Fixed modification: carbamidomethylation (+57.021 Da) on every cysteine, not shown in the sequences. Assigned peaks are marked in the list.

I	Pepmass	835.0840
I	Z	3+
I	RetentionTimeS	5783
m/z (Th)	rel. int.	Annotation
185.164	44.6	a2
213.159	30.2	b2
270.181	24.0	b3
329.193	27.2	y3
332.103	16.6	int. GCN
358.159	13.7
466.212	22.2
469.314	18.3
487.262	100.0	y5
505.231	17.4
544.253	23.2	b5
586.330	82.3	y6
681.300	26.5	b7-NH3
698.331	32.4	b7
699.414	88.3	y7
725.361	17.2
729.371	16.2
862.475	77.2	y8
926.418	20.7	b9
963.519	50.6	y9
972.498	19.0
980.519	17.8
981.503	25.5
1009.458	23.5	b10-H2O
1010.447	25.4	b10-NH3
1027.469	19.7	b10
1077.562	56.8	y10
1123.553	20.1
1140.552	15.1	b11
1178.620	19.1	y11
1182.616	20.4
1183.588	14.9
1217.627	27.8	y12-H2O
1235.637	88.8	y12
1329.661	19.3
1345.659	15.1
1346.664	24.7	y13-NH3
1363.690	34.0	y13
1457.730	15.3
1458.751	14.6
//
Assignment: VLGCNPGPMTLQGTNTYLVGTGPR [almost certain, 99%]
Elemental formula: C107H175N31O34S2 | Error: -2.3 ppm | Explained intensity: 77% | Bond coverage: 16 of 23 | From protein: Endoribonuclease LACTB2 (LACTB2, Q53H82) | Location: 18-41 | Protein's organism: Homo sapiens | Stretches of unproven order: V1-L2, C4-N5, P6-G7, P8-M9, G20-T21, G22-R24

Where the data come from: The analysed material came from Homo sapiens. Digestion: trypsin. Analysis was carried out on Orbitrap Fusion Lumos.